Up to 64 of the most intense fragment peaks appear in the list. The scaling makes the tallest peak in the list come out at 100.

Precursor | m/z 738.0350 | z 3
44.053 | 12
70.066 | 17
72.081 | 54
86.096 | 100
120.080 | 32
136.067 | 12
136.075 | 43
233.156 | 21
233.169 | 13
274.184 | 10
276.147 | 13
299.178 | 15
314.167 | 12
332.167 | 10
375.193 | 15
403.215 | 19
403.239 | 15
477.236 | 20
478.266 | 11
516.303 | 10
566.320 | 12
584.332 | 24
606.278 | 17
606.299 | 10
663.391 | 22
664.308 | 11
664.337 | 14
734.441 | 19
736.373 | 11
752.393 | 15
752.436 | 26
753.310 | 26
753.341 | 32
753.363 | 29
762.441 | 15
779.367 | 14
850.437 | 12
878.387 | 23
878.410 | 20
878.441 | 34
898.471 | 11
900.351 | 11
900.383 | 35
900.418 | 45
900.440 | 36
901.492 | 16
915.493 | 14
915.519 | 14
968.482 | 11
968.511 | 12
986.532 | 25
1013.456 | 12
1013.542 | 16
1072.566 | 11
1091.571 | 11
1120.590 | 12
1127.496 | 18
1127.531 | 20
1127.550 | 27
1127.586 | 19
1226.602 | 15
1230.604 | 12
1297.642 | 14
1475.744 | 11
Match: QAVLTAPAYAVNLFFENSTR
Reliability: firm, 99%
Formula: C101H154N26O30 | Monoisotopic mass: 2211.1324 Da | Share of listed intensity explained: 49% | Cleavages seen: 12 of 19 | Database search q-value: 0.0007
Ion assignments: imm. P (70.07) | imm. V (72.08) | imm. L/I (86.10) | imm. F (120.08) | imm. Y (136.08) | b3 (299.18) | y4 (477.24) | b6-H2O (566.32) | b6 (584.33) | y5 (606.28) | b7-H2O (663.39) | b8-H2O (734.44) | b8 (752.44) | y6 (753.36) | y15 2+ (850.44) | b9-NH3 (898.47) | y7 (900.42) | b9 (915.49) | b10-H2O (968.51) | b10 (986.53) | y8 (1013.54) | y9 (1127.55) | y10 (1226.60) | y11 (1297.64)

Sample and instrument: Sample conditions: organism: Lactobacillus reuteri; strain: ATCC 23272; material: cell pellet; time: 60 h growth; medium: MRS broth, anaerobic. Digested with trypsin. Which instrument? TripleTOF 5600.